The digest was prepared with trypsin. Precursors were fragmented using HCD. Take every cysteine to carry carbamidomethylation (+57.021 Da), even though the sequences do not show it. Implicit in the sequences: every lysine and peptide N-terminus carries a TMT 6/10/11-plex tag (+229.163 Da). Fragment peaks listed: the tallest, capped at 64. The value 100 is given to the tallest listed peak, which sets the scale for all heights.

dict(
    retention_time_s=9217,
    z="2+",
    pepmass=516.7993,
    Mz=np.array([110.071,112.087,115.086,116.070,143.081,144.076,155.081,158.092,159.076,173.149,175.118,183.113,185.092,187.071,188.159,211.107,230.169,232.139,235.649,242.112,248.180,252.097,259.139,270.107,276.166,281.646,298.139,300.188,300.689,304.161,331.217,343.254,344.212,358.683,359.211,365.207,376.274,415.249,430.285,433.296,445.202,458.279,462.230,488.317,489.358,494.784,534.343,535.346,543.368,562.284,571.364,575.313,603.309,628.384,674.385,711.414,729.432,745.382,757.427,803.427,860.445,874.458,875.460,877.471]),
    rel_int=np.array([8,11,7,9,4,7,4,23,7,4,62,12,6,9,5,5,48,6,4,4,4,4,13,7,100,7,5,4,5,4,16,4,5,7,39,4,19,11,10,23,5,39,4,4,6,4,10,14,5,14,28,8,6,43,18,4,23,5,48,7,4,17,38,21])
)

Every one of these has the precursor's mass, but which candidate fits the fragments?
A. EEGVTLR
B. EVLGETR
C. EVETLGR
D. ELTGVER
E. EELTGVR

Chosen: B (EVLGETR). b and y ions matched: 5 for A, 10 for B, 6 for C, 5 for D and 3 for E.

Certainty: 98%
Peak identities:
- 175.12: y1
- 276.17: y2
- 462.23: y4
- 575.31: y5
- 674.39: y6
- 359.21: b1
- 458.28: b2
- 571.36: b3
- 628.38: b4
- 757.43: b5
- 158.09: y1-NH3
- 259.14: y2-NH3
- 445.20: y4-NH3
- 331.22: a1
- 430.29: a2
- 543.37: a3
- 729.43: a5
- 159.08: internal GE-CO
- 187.07: internal GE
- 112.09: R-NH3 immonium
- 230.17: intact tag